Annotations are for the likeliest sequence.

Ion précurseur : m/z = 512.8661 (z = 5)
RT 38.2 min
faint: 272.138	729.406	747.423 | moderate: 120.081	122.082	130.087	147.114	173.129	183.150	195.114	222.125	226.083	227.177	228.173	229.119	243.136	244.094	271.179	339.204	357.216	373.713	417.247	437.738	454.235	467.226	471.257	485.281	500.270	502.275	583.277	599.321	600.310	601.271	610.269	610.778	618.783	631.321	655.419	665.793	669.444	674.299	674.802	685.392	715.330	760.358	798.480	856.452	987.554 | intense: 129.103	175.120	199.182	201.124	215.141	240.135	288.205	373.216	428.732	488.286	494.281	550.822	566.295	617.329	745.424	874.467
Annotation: 175.120 (y1+ +R); 288.205 (y2+ +L); 417.247 (y3+ +E); 488.286 (y4+ +A); 617.329 (y5+ +E); 745.424 (y6+ +K); 373.216 (y6++); 874.467 (y7+ +E); 437.738 (y7++); 987.554 (y8+ +L); 494.281 (y8++); 550.822 (y9++ +L); 228.173 (b2+ +KV); 357.216 (b3+ +E); 471.257 (b4+ +N); 715.330 (b6+ +ED); 610.269 (b10++); 674.299 (b11++ +Q); 271.179 (y2-NH3+); 599.321 (y5-H2O+); 856.452 (y7-H2O+); 428.732 (y7-H2O++); 339.204 (b3-H2O+); 454.235 (b4-NH3+); 583.277 (b5-NH3+); 601.271 (b10-H2O++); 665.793 (b11-NH3++); 199.182 (internal IL-CO); 201.124 (internal VE-CO); 215.141 (internal LE-CO); 226.083 (internal EN-H2O); 227.177 (internal IL); 229.119 (internal VE); 243.136 (internal LE); 244.094 (internal EN); 674.802 (b11++ isotope)
Shortlist:
1) KVENEDM[+15.9949]NKDQILLEKEAELR, secure
Monoisotopic mass: 2559.2850 Da; Precursor error: +3.5 ppm; Bond coverage: 15 of 20; Protein: Septin-2 (SEPTIN2, Q15019); Residues: 310-330; Organism: Homo sapiens; Neutral mass: 2559.294 Da; Residues the ladder does not order: K1-V2, E5-D6, M7-D10

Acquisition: Sample: Homo sapiens. Enzyme used for proteolysis: trypsin. Peptides were fragmented with HCD.